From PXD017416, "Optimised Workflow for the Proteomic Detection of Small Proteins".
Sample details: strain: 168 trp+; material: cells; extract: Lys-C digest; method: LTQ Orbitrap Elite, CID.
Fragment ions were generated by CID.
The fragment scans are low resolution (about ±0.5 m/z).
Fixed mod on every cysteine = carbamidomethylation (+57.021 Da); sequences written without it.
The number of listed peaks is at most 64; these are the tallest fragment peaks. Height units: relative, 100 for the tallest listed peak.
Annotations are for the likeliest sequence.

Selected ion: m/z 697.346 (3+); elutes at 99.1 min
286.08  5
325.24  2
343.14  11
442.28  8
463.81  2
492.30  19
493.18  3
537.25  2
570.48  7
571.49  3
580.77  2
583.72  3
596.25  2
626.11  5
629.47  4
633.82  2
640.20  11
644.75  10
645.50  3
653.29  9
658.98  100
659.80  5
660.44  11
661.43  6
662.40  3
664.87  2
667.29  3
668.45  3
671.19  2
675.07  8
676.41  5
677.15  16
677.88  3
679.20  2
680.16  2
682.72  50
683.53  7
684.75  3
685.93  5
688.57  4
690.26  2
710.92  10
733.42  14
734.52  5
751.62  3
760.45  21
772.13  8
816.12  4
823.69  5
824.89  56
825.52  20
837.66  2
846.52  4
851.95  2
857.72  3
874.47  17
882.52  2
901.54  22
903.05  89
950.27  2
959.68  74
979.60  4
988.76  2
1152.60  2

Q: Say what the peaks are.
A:
y(5)	667.29
y(11)²⁺	629.47
y(12)²⁺ +Y	710.92
y(13)²⁺ +V	760.45
y(14)²⁺ +E	824.89
y(15)²⁺ +V	874.47
y(16)²⁺ +G	903.05
y(17)²⁺ +L	959.68
y(17)³⁺	640.20
b(2) +(carb)-EL	286.08
b(3) +G	343.14
b(4) +V	442.28
b(14)-H2O²⁺	772.13

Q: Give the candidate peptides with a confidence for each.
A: (carb)-ELGVEVYSVSTDTHFVHK
Confidence in the match: 85%
Alternatives: none

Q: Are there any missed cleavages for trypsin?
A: None present.